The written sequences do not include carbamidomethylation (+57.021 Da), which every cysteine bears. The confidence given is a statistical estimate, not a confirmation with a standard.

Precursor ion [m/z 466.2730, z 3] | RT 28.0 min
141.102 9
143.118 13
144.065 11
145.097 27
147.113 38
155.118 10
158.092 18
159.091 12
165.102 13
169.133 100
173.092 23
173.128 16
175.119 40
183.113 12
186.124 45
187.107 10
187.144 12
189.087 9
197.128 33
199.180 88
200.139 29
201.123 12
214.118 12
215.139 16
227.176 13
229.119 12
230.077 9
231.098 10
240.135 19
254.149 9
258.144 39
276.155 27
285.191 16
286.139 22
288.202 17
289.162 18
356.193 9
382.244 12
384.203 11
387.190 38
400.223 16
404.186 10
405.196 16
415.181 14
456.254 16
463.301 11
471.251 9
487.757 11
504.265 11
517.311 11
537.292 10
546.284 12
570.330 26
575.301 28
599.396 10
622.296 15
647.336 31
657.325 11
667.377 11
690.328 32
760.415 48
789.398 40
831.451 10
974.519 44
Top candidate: ILPVGKVDAVEEK [0.99]
Precursor error: -0.1 ppm; Share of listed intensity explained: 38%; Protein match: Malate dehydrogenase (MMYC01_200579, A0A175WGL9); Location: 298-310; Protein's organism: Madurella mycetomatis
Fragment annotation:
147.113 y1
276.155 y2
405.196 y3
504.265 y4
575.301 y5
690.328 y6
789.398 y7
974.519 y9
487.757 y9(2+)
537.292 y10(2+)
227.176 b2
258.144 y2-18
387.190 y3-18
199.180 a2
254.149 internal PVG
285.191 internal VGK
286.139 internal VDA
382.244 internal PVGK
415.181 internal DAVE

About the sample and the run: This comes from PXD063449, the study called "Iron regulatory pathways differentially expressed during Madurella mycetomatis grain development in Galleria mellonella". Organism of origin: Madurella mycetomatis. Recorded for this sample: strain: MM55; material: mycelia; treatment: iron limitation; time: 7 days; medium: iron-deplete yeast nitrogen base with glucose and glutamine, pH 6.5; extract: SDS lysate, FASP tryptic digest. Protein digestion was performed with trypsin. Mass spectrometer Q Exactive, fragmentation HCD.